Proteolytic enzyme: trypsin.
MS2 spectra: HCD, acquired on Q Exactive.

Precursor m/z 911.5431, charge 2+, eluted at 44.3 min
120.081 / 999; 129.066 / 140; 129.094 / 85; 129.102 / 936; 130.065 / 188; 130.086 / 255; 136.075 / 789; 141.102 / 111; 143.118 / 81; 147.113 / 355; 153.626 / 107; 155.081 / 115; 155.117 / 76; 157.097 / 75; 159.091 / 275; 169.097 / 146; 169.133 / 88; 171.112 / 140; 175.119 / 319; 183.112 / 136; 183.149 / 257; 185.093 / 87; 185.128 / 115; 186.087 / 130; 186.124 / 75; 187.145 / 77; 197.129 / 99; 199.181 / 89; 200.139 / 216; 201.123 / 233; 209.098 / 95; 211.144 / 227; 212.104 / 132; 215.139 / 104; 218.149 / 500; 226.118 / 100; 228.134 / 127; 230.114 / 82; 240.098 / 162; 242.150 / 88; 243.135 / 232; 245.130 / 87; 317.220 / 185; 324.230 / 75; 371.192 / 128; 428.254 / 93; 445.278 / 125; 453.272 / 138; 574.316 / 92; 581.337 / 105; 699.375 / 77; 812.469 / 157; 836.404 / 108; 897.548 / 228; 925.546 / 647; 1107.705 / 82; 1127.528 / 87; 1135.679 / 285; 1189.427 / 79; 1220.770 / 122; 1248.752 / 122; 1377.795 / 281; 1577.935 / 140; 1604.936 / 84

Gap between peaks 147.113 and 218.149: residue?
A residue mass of 71.037, that of alanine (A), matches the observed gap of 71.036.

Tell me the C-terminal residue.
Lysine [K].

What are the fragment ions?
147.113  y1 +K
218.149  y2 +A
317.220  y3 +V
445.278  y4 +Q
574.316  y5 +E
897.548  y8 +PIL
201.123  b2 +IS
428.254  b4 +NI
699.375  b6 +RD
812.469  b7 +L
925.546  b8 +L
1135.679  b10 +PI
1248.752  b11 +L
1377.795  b12 +E
1604.936  b14 +QV
129.102  y1-H2O
130.086  y1-NH3
200.139  y2-H2O
183.112  b2-H2O
1220.770  a11
324.230  internal-LLP
371.192  internal-LEQ
453.272  internal-PILE

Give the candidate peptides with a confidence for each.
ISNIRDLLPILEQVAK
Est. probability: 99%

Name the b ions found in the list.
b2, b4, b6, b7, b8, b10, b11, b12 and b14.

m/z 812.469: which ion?
Peak m/z 812.469 -> b7: the first 7 residues (ISNIRDL), charge 1+.

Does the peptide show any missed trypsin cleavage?
The count is 1, after R5.